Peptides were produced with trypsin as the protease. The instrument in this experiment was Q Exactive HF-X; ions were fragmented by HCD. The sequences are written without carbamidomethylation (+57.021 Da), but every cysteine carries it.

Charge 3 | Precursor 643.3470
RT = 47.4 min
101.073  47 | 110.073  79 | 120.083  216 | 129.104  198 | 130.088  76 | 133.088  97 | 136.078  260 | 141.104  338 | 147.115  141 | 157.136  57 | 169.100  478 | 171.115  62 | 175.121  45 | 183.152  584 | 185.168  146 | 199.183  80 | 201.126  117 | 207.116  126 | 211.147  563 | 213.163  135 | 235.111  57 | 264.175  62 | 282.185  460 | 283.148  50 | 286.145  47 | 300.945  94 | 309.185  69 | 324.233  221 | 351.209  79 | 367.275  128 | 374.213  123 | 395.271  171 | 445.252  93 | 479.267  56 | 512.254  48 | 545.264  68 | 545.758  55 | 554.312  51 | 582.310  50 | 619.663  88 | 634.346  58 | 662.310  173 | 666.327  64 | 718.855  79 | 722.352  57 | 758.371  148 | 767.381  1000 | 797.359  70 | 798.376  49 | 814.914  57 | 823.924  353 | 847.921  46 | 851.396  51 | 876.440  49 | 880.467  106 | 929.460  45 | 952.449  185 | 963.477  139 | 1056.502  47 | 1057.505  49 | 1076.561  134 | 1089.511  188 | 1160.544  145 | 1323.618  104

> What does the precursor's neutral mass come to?
Subtract 1.00728 from the m/z and multiply the result by 3: 1927.019 Da.

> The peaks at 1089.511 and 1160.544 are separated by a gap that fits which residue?
They sit 71.033 apart, and that matches alanine (A) (residue mass 71.037).

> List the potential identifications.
{"APILPIYAHTENEQGFK": "confident"}

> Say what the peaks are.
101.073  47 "imm. Q" | 110.073  79 "imm. H" | 120.083  216 "imm. F" | 129.104  198 "y1-H2O" | 130.088  76 "y1-NH3" | 133.088  97 "unknown" | 136.078  260 "imm. Y" | 141.104  338 "a2" | 147.115  141 "y1" | 157.136  57 "unknown" | 169.100  478 "b2" | 171.115  62 "unknown" | 175.121  45 "unknown" | 183.152  584 "internal PI-CO" | 185.168  146 "unknown" | 199.183  80 "unknown" | 201.126  117 "unknown" | 207.116  126 "internal YA-CO" | 211.147  563 "internal PI" | 213.163  135 "unknown" | 235.111  57 "internal YA" | 264.175  62 "b3-H2O" | 282.185  460 "b3" | 283.148  50 "unknown" | 286.145  47 "unknown" | 300.945  94 "unknown" | 309.185  69 "unknown" | 324.233  221 "internal PIL" | 351.209  79 "y3" | 367.275  128 "a4" | 374.213  123 "internal PIY" | 395.271  171 "b4" | 445.252  93 "internal PIYA" | 479.267  56 "y4" | 512.254  48 "unknown" | 545.264  68 "y9^2" | 545.758  55 "unknown" | 554.312  51 "unknown" | 582.310  50 "internal PIYAH" | 619.663  88 "y16^3" | 634.346  58 "unknown" | 662.310  173 "y11^2" | 666.327  64 "unknown" | 718.855  79 "y12^2" | 722.352  57 "y6" | 758.371  148 "y13-H2O^2" | 767.381  1000 "y13^2" | 797.359  70 "unknown" | 798.376  49 "unknown" | 814.914  57 "y14-H2O^2" | 823.924  353 "y14^2" | 847.921  46 "unknown" | 851.396  51 "y7" | 876.440  49 "unknown" | 880.467  106 "y15^2" | 929.460  45 "unknown" | 952.449  185 "y8" | 963.477  139 "unknown" | 1056.502  47 "unknown" | 1057.505  49 "unknown" | 1076.561  134 "unknown" | 1089.511  188 "y9" | 1160.544  145 "y10" | 1323.618  104 "y11"